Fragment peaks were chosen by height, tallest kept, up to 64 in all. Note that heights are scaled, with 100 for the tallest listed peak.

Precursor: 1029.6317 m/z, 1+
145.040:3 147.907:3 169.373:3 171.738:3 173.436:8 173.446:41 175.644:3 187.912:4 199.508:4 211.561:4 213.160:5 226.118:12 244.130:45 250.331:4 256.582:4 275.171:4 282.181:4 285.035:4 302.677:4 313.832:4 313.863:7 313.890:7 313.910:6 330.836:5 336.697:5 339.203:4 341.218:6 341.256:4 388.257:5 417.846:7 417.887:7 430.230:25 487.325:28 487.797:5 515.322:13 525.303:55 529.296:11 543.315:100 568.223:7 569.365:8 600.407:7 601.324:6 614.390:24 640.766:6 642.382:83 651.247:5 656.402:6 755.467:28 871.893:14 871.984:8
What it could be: {"SVDKIVIQK": "very strong"}
Molecular formula: C46H84N12O14
Calculated mass: 1028.6230 Da
Error: +1.4 ppm
Backbone bonds with an ion: 4 of 8
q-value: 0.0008
Neutral mass: 1028.624 Da
Matched peaks:
213.160  int(IV)
244.130  int(DK)
275.171  y2
341.218  int(VIQ)
341.256  int(KIV)
388.257  y3
430.230  b4
487.325  y4
515.322  a5
525.303  b5-18
543.315  b5
600.407  y5
614.390  a6
642.382  b6
755.467  b7

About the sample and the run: The material is from Homo sapiens. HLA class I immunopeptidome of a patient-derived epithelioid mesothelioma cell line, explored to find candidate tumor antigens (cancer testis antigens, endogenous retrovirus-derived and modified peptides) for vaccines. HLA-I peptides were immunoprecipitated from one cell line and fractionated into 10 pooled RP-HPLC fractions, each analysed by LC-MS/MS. The peptides under study were measured in the absence of a protease digestion step. Acquired on Orbitrap Fusion.